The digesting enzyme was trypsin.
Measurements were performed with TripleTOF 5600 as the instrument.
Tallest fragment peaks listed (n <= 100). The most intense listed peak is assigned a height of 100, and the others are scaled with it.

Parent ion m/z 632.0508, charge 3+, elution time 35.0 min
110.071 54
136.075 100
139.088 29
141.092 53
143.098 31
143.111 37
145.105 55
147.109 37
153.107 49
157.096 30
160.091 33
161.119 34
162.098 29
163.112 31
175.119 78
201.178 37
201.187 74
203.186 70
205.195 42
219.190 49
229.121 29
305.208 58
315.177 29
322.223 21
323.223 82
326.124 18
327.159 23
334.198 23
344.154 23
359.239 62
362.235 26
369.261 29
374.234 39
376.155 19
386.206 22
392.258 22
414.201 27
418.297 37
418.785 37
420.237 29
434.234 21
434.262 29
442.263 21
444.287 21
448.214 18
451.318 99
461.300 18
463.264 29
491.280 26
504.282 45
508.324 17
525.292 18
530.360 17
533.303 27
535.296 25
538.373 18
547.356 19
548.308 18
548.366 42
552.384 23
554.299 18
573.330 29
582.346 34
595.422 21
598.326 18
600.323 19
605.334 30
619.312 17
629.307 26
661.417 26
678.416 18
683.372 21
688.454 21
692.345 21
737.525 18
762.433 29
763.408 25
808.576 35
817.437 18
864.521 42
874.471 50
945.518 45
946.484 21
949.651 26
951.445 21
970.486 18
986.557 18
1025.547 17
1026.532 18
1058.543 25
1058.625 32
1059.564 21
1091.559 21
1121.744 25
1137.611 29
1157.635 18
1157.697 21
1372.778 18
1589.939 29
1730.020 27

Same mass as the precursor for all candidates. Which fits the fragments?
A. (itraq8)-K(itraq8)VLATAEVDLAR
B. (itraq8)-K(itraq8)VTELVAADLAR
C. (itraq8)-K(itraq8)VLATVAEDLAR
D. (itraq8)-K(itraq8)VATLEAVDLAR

(A)

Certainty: fairly confident, 95%
Fragment ions: y1 (175.119); y3 (359.239); y5 (573.330); y8 (874.471); y9 (945.518); y11 (1157.635); b1 (737.525); b1^2 (369.261); b3 (949.651); b5 (1121.744); b7^2 (661.417); y4-NH3^2 (229.121); b5-H2O^2 (552.384); a2 (808.576)